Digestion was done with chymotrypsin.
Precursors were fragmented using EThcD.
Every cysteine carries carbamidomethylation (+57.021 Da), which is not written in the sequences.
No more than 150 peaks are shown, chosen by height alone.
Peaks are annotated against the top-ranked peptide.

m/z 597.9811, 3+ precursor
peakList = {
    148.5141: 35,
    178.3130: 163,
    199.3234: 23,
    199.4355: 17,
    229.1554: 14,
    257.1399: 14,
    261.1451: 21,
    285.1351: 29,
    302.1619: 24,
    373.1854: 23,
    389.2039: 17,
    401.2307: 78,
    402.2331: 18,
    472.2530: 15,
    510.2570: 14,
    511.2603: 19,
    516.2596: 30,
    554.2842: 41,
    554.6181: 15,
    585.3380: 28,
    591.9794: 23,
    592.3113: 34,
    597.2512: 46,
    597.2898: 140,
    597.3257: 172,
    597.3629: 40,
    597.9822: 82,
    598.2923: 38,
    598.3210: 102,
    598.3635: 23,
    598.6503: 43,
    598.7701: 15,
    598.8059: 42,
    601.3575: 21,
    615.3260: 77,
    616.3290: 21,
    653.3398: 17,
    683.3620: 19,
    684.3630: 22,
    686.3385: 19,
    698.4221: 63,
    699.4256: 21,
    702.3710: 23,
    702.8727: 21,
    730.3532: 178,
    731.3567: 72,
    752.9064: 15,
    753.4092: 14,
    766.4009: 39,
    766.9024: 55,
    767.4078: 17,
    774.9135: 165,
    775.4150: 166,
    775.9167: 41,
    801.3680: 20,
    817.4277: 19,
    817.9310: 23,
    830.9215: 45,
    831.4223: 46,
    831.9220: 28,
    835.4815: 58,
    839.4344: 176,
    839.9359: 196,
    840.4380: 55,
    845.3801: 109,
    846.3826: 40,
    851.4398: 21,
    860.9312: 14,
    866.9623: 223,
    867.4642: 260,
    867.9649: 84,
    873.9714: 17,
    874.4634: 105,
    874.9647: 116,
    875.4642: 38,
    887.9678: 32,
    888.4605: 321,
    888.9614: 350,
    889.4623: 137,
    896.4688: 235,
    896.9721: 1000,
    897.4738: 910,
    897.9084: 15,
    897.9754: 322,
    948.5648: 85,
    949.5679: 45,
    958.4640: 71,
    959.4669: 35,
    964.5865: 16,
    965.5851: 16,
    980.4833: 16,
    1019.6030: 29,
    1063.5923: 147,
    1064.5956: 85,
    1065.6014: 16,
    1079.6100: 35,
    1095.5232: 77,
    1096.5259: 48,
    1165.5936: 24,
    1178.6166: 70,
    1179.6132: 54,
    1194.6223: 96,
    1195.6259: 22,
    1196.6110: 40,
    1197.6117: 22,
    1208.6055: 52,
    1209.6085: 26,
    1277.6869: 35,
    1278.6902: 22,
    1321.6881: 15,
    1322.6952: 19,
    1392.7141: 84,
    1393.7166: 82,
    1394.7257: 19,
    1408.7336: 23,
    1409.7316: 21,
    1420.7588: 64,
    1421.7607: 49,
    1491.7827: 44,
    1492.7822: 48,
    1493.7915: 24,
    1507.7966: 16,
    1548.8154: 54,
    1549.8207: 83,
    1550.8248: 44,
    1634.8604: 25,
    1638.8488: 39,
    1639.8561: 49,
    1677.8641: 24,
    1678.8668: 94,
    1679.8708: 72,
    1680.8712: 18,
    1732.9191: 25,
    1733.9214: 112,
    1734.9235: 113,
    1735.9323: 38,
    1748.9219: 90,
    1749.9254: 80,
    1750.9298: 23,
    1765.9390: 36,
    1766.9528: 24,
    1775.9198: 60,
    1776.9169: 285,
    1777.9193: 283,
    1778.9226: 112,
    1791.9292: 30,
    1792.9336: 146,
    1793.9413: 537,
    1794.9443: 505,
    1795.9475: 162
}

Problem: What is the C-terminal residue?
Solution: Leucine or isoleucine, symbol L/I.

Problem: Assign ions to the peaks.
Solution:
y2 +EL	261.1451
y3 +Q	389.2039
y5 +IV	601.3575
y8 +LHI	964.5865
y9 +D	1079.6100
y12 +DVD	1408.7336
y13 +V	1507.7966
z3 +QEL	373.1854
z4 +V	472.2530
z5 +I	585.3380
z6 +I	698.4221
z7 +H	835.4815
z8 +L	948.5648
z9 +D	1063.5923
z10 +D	1178.6166
z11 +V	1277.6869
z12 +D	1392.7141
z13 +V	1491.7827
z14 +F	1638.8488
b2 +HF	285.1351
b12++	702.3710
b13++ +Q	766.4009
b14++ +E	830.9215
c2 +HF	302.1619
c3 +V	401.2307
c4 +D	516.2596
c5 +V	615.3260
c6 +D	730.3532
c7 +D	845.3801
c8 +L	958.4640
c9 +H	1095.5232
c10 +I	1208.6055
c11 +I	1321.6881
c12 +V	1420.7588
c13 +Q	1548.8154
c13++	774.9135
c14 +E	1677.8641
c14++	839.4344
z6+H	699.4256
z8+H	949.5679
z9+H	1064.5956
z11+H	1278.6902
z12+H	1393.7166
z13+H	1492.7822
z14+H	1639.8561
a2	257.1399
p-H2O+++	591.9794
p-NH3+++	592.3113
p+++	597.9822
p++	896.4688
p	1791.9292
c3 isotope	402.2331
p+++ isotope	598.3210
p+++ 2nd isotope	598.6503
c5 isotope	616.3290
b12++ isotope	702.8727
c6 isotope	731.3567
b13++ isotope	766.9024
b13++ 2nd isotope	767.4078
c13++ isotope	775.4150
c13++ 2nd isotope	775.9167
b14++ isotope	831.4223
b14++ 2nd isotope	831.9220
c14++ isotope	839.9359
c14++ 2nd isotope	840.4380
c7 isotope	846.3826
c8 isotope	959.4669
y8 isotope	965.5851
z9+H isotope	1065.6014
c9 isotope	1096.5259
z10 isotope	1179.6132
c10 isotope	1209.6085
c11 isotope	1322.6952
z12+H isotope	1394.7257
y12 isotope	1409.7316
c12 isotope	1421.7607
z13+H isotope	1493.7915
c13 isotope	1549.8207
c13 2nd isotope	1550.8248

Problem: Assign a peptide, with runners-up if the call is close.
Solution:
1. HFVDVDDLHIIVQEL	very strong

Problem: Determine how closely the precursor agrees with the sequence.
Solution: A theoretical m/z of 597.9807 puts the error at +0.7 ppm.

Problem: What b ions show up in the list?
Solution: b2, b12, b13 and b14.